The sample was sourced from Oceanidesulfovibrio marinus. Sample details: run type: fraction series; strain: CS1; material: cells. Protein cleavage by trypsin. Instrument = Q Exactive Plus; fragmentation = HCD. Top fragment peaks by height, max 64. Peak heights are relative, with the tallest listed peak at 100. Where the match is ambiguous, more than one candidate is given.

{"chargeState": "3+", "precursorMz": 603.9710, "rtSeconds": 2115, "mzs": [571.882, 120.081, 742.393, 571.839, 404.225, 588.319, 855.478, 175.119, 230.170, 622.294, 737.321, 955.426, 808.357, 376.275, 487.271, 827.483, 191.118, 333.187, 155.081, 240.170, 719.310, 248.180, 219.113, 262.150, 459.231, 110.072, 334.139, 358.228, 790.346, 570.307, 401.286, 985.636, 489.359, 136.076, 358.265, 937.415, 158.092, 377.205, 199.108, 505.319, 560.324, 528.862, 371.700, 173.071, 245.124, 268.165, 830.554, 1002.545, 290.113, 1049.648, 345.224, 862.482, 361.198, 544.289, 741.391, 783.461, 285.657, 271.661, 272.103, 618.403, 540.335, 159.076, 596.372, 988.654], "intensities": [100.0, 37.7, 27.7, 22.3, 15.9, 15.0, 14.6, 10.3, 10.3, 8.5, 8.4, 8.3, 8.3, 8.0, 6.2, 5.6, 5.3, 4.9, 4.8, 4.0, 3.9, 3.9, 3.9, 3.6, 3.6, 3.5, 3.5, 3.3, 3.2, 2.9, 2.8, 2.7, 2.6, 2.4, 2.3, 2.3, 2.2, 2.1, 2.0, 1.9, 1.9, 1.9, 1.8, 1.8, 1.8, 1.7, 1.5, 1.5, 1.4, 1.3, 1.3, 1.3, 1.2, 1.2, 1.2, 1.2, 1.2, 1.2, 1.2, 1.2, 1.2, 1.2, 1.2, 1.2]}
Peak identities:
mz,ion
175.119,y1
262.150,y2
333.187,y3
404.225,y4
622.294,y5
737.321,y6
808.357,y7
955.426,y8
358.228,b1
487.271,b2
588.319,b3
742.393,b5
855.478,b6
1002.545,b7
158.092,y1-NH3
245.124,y2-NH3
719.310,y6-H2O
790.346,y7-H2O
937.415,y8-H2O
570.307,b3-H2O
560.324,a3
827.483,a6
155.081,int. PG
159.076,int. AS
191.118,int. FA-CO
199.108,int. TP
219.113,int. FA
268.165,int. PGI
290.113,int. W[+31.9898]A
334.139,int. FAD
120.081,immonium F
230.170,whole tag
Best candidate: [+229.1629]-QETPGIFADW[+31.9898]AASR
Posterior probability: 90%
Alternative assignments: none in contention
Modified residues: a TMT 6/10/11-plex tag on the N-terminus and dioxidation on W10; Chemical formula: C77[13C]4H121N20[15N]O26; Explained intensity: 56%; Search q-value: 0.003; Observed mass: 1808.891 Da; Order not shown by the fragments: P4-G5